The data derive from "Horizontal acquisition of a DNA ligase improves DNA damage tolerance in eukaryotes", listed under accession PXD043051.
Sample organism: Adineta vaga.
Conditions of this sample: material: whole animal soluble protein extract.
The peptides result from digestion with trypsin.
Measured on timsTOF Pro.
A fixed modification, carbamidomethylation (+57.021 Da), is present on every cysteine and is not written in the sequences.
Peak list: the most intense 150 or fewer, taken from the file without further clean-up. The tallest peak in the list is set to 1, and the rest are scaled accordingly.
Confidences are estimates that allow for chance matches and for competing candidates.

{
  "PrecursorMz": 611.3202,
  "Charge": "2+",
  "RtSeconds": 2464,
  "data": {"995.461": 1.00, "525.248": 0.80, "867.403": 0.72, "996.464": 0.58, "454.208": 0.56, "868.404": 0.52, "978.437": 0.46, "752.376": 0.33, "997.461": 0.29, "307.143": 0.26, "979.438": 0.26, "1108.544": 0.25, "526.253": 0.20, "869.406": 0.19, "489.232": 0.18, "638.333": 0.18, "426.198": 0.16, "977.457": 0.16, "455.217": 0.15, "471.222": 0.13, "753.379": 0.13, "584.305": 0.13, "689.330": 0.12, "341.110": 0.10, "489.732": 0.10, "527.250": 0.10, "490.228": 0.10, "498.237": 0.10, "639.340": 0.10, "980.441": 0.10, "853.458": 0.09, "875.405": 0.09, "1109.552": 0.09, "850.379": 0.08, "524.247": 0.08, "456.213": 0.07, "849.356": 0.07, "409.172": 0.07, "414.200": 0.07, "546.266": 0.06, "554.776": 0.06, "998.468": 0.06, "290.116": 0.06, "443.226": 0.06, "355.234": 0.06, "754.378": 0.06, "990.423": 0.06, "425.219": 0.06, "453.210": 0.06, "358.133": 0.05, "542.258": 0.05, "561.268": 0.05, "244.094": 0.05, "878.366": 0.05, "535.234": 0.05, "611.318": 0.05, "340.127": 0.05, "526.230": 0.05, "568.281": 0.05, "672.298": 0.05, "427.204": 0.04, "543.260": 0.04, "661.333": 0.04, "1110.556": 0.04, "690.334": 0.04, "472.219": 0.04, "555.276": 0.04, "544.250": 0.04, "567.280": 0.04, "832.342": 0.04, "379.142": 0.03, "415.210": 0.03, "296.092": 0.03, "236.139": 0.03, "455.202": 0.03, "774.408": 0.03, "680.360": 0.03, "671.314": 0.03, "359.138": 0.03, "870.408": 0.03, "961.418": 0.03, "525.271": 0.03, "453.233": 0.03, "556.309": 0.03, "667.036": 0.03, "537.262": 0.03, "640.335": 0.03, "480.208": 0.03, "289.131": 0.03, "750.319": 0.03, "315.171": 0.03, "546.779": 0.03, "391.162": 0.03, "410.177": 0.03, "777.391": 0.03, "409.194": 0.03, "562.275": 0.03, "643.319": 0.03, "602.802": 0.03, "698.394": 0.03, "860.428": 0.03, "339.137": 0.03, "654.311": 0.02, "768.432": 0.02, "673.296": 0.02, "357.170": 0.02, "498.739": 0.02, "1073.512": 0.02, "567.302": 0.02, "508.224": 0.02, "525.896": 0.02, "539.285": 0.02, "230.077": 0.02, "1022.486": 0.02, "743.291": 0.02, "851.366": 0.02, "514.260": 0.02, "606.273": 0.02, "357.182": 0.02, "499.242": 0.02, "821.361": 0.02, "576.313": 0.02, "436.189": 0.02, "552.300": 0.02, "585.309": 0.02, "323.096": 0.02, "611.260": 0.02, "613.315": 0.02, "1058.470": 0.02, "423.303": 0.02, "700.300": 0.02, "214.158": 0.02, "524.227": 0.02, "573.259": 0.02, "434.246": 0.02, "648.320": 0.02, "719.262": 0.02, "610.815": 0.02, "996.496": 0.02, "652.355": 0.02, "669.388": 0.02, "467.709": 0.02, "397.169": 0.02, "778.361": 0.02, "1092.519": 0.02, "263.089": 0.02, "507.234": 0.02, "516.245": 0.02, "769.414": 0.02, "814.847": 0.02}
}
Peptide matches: {"IIQDNIAFCK": 0.99}
PTMs: only the fixed ones
Molecular formula: C54H88N14O16S
Theoretical neutral mass: 1220.6223 Da
Precursor mass error: +2.9 ppm
Cleavages seen: 8 of 9
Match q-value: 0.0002
Precursor neutral mass: 1220.626 Da
Residues the ladder does not order: C9-K10
Identified fragments:
230.077: DN internal
244.094: QD internal
289.131: y2-H2O+
290.116: y2-NH3+
307.143: y2+
355.234: b3+
358.133: QDN internal
379.142: AFC internal
414.200: DNIA internal
453.233: b4-NH3+
454.208: y3+
471.222: IQDN internal
489.232: y8-H2O++
489.732: y8-H2O++ M+1
498.237: y8++
498.739: y8++ M+1
499.242: y8++ M+2
507.234: y4-H2O+
508.224: y4-NH3+
525.248: y4+
546.266: y9-NH3++
554.776: y9++
555.276: y9++ M+1
556.309: a5+
567.280: b5-NH3+
584.305: b5+
585.309: b5+ M+1
602.802: precursor-NH3++
611.318: precursor++
638.333: y5+
639.340: y5+ M+1
680.360: b6-NH3+
752.376: y6+
753.379: y6+ M+1
754.378: y6+ M+2
768.432: b7+
850.379: y7-NH3+
867.403: y7+
868.404: y7+ M+1
869.406: y7+ M+2
870.408: y7+ M+3
977.457: y8-H2O+
978.437: y8-NH3+
979.438: y8-NH3+ M+1
980.441: y8-NH3+ M+2
995.461: y8+
996.464: y8+ M+1
997.461: y8+ M+2
998.468: y8+ M+3
1108.544: y9+
1109.552: y9+ M+1
1110.556: y9+ M+2